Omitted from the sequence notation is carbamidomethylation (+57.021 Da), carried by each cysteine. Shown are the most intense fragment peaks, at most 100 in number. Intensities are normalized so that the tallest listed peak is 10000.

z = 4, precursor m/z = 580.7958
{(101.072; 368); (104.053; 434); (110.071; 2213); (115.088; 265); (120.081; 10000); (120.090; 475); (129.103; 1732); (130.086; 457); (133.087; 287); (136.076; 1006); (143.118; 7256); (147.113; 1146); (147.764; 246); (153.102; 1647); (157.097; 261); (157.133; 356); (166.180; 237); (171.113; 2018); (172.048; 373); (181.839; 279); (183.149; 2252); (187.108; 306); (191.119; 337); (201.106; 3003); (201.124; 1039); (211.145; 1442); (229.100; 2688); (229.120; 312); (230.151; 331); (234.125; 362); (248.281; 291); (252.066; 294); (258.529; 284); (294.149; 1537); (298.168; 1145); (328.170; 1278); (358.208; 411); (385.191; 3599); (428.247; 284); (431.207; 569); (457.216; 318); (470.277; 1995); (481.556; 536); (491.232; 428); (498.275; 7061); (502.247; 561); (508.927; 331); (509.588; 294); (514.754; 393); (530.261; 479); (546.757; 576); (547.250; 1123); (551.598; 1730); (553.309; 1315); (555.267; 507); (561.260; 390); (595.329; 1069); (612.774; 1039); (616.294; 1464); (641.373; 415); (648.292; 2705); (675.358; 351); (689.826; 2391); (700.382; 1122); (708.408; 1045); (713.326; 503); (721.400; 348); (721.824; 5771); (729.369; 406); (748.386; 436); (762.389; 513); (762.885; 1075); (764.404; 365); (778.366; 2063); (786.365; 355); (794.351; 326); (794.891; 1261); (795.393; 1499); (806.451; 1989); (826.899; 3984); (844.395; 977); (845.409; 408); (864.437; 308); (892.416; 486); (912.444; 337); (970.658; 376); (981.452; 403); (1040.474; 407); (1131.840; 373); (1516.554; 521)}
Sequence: GIPMVGIPLFADQHDNIAHM(+15.99)K [firm, 99%]
PTMs: oxidation on M20
Calculated monoisotopic mass: 2319.1504 Da
Explained intensity: 74%
Bonds covered: 15 of 20
Neutral mass: 2319.154 Da
Stretches of unproven order: G1-I2, P3-V5, G6-I7, N16-I17
Ions assigned:
* 120.081 = Imm-F
* 143.118 = a2
* 498.275 = b5
* 721.824 = y12++
* 826.899 = y14++
* 385.191 = int PMVG
* 201.106 = int PM-CO
* 648.292 = y11++
* 229.100 = int PM
* 689.826 = y12-CH4SO++
* 183.149 = int IP-CO
* 110.071 = Imm-H
* 778.366 = y13++
* 171.113 = b2
* 470.277 = a5
* 129.103 = y1-H2O
* 551.598 = y14+++
* 153.102 = b2-H2O
* 294.149 = y2
* 616.294 = y11-CH4SO++
* 211.145 = int IP
* 328.170 = int PMV
* 147.113 = y1
* 595.329 = int PMVGIP
* 612.774 = y10++
* 844.395 = y7
* 546.757 = y9-NH3++
* 431.207 = y3
* 502.247 = y4
* 481.556 = y12+++
* 555.267 = y9++
* 713.326 = y12-NH3++
* 130.086 = y1-NH3
* 104.053 = Imm-M
* 491.232 = y8++
* 729.369 = y6
* 981.452 = y8
* 101.072 = Imm-Q
* 230.151 = y2-CH4SO
* 157.097 = int VG

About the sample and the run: organism=Homo sapiens. Sample details: method: Q Exactive, LC-MS/MS. Acquired with HCD fragmentation.